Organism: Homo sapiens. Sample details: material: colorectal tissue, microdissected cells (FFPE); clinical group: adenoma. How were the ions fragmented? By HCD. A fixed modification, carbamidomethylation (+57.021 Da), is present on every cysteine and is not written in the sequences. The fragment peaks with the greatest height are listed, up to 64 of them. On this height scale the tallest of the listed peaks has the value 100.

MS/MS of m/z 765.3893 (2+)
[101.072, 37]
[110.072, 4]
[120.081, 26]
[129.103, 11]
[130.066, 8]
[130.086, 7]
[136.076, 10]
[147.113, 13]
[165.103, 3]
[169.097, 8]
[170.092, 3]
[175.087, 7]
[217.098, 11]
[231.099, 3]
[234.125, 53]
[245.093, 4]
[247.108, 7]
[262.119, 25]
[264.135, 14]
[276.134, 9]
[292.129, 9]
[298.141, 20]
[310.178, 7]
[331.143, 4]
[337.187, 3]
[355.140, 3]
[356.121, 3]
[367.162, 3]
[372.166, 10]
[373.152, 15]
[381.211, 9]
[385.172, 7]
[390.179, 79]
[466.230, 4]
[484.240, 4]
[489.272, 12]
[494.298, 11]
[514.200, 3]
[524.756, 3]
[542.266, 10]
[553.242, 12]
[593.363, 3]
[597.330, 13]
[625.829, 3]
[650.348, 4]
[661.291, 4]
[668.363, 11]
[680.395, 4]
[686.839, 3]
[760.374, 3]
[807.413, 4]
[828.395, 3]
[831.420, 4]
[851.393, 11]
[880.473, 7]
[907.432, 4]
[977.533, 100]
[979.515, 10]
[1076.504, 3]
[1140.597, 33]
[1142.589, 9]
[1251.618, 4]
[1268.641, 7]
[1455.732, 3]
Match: NFQYPAESVLAYK
Assignment confidence: 99%
PTMs: none
Calculated mass: 1528.7562 Da
From protein: NAD(P)H dehydrogenase [quinone] 1 (NQO1, P15559)
Protein's organism: Homo sapiens
Measured neutral mass: 1528.764 Da
Order not fixed by the main ion series: N1-F2, A6-E7
Annotated peaks:
- 977.533: y9
- 390.179: b3
- 234.125: a2
- 101.072: imm. Q
- 1140.597: y10
- 120.081: imm. F
- 262.119: b2
- 298.141: internal PAE
- 373.152: b3-17
- 264.135: internal QY-28
- 147.113: y1
- 597.330: internal PAESVL
- 489.272: y9(2+)
- 553.242: b4
- 129.103: y1-18
- 494.298: y4
- 372.166: b3-18
- 136.076: imm. Y
- 276.134: internal FQ
- 292.129: internal QY
- 381.211: y3
- 169.097: internal PA
- 385.172: internal PAES
- 130.086: y1-17
- 1268.641: y11
- 880.473: y8
- 310.178: y2
- 245.093: b2-17
- 484.240: internal PAESV
- 680.395: y6
- 1251.618: y11-17
- 625.829: y11-18(2+)
- 593.363: y5